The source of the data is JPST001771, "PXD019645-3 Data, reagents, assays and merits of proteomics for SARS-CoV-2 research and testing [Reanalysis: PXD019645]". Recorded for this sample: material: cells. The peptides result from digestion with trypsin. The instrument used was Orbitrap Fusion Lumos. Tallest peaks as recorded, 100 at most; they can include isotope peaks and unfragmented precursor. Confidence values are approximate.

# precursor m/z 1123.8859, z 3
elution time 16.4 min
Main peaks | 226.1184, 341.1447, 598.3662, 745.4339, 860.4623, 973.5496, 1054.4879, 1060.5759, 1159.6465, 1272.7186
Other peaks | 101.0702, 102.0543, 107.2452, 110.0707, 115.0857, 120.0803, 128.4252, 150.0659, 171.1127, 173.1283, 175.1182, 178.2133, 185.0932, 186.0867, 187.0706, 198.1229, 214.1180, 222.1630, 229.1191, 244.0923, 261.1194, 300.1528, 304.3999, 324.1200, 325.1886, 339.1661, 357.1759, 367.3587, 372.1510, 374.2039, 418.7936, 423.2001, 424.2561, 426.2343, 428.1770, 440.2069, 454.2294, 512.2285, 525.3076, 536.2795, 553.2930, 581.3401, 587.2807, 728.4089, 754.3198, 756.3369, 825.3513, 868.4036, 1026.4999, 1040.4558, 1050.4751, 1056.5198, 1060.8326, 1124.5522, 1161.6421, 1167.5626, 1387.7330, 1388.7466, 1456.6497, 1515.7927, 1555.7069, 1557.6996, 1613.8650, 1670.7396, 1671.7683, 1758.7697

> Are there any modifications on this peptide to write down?
Yes, carbamidomethylation on C12.

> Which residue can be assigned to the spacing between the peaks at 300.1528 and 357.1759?
Measured gap 57.0231 versus residue mass 57.0215: a match to glycine (G).

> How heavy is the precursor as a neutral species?
That works out to 3368.636 Da: (m/z − 1.00728) × 3.

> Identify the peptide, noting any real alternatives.
1. LGEGQFGEVHLC[Carbamidomethyl]EVDSPQDLVSLDFPLNVR - firm

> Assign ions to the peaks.
101.0702 [immonium Q]; 102.0543 [immonium E]; 110.0707 [immonium H]; 120.0803 [immonium F]; 171.1127 [b2]; 175.1182 [y1]; 185.0932 [internal SP]; 186.0867 [internal GQ]; 187.0706 [internal GE]; 198.1229 [internal PQ-CO]; 214.1180 [internal NV]; 226.1184 [internal PQ]; 229.1191 [internal EV]; 244.0923 [internal QD]; 300.1528 [b3]; 325.1886 [internal PLN]; 339.1661 [b4-H2O]; 341.1447 [internal PQD]; 357.1759 [b4]; 372.1510 [internal GEGQ]; 423.2001 [internal GEVH]; 424.2561 [internal PLNV]; 428.1770 [internal DSPQ]; 454.2294 [internal PQDL]; 553.2930 [internal PQDLV]; 581.3401 [y5-NH3]; 598.3662 [y5]; 728.4089 [y6-NH3]; 745.4339 [y6]; 860.4623 [y7]; 973.5496 [y8]; 1026.4999 [a10]; 1040.4558 [b19-H2O^2+]; 1054.4879 [b10]; 1060.5759 [y9]; 1159.6465 [y10]; 1167.5626 [b11]; 1272.7186 [y11]; 1387.7330 [y12]; 1456.6497 [b13]; 1515.7927 [y13]; 1555.7069 [b14]; 1670.7396 [b15]

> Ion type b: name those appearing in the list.
b2, b3, b4, b10, b11, b13, b14 and b15.

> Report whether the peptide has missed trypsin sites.
None.

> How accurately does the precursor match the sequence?
Theoretical m/z 1123.8855; mass error +0.3 ppm.

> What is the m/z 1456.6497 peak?
The peak at m/z 1456.6497 is b13: the first 13 residues (LGEGQFGEVHLCE), charge 1+.